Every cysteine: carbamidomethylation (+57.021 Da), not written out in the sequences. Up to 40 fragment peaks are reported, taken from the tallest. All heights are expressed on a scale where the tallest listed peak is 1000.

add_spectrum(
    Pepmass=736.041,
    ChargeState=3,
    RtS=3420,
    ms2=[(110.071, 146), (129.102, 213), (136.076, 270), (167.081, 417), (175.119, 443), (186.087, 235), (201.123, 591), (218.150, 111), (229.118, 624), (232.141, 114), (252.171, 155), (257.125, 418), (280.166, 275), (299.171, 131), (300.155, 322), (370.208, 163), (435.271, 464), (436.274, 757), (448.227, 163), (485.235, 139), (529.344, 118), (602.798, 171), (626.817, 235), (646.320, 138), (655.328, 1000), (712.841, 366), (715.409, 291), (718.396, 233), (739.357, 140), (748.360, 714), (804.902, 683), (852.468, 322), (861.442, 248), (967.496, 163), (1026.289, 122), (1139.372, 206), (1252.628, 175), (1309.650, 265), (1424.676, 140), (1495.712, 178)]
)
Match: VEAGQIIADGPSTDHGELALGR
P(correct): 0.99
PTMs: none
Molecular formula: C93H152N28O34
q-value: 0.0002
Order not shown by the fragments: V1-E2, G4-Q5, P11-T13, G16-E17, L18-L20
Identified fragments:
| m/z | ion |
|---|---|
| 110.071 | immonium H |
| 175.119 | y1+ |
| 186.087 | int GQ |
| 201.123 | a2+ |
| 229.118 | b2+ |
| 232.141 | y2+ |
| 257.125 | int AGQ |
| 299.171 | int GQI |
| 300.155 | b3+ |
| 370.208 | int AGQI |
| 485.235 | b5+ |
| 529.344 | y5+ |
| 626.817 | y12++ |
| 646.320 | y13-H2O++ |
| 655.328 | y13++ |
| 712.841 | y14++ |
| 715.409 | y7+ |
| 739.357 | y15-H2O++ |
| 748.360 | y15++ |
| 804.902 | y16++ |
| 852.468 | y8+ |
| 861.442 | y17++ |
| 967.496 | y9+ |
| 1252.628 | y12+ |
| 1309.650 | y13+ |
| 1424.676 | y14+ |
| 1495.712 | y15+ |

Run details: The digest was prepared with trypsin. Fragmentation: HCD; instrument: Orbitrap Exploris 480.